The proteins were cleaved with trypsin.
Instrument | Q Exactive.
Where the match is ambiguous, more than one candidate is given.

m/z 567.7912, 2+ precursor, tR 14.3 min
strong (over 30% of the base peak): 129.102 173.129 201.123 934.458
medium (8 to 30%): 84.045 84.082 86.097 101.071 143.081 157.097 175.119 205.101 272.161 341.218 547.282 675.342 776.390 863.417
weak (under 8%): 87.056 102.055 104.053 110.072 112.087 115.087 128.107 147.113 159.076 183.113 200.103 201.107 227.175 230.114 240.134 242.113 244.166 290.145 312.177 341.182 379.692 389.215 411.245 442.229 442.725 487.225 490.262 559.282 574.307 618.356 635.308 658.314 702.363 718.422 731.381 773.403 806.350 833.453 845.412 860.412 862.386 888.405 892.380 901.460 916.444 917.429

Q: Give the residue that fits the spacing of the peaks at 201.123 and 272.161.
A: That is a gap of 71.038, so it matches alanine (A) (residue mass 71.037).

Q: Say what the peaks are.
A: y1 +R = 175.119; y2 +D = 290.145; y3 +V = 389.215; y4 +T = 490.262; y5 +G = 547.282; y6 +Q = 675.342; y7 +T = 776.390; y8 +S = 863.417; y9 +A = 934.458; b2 +SI = 201.123; b3 +A = 272.161; y6-NH3 = 658.314; y7-H2O++ = 379.692; y8-H2O = 845.412; y9-H2O = 916.444; y9-NH3 = 917.429; b2-H2O = 183.113; b4-H2O = 341.182; b5-H2O = 442.229; a2 = 173.129; a3 = 244.166; p-NH3++ = 559.282; internal AS = 159.076; internal TQ = 230.114; Imm-Q-NH3 = 84.045; Imm-L/I = 86.097; Imm-Q = 101.071; Imm-R-NH3 = 112.087

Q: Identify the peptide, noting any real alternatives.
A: SIASTQGTVDR, probability 99%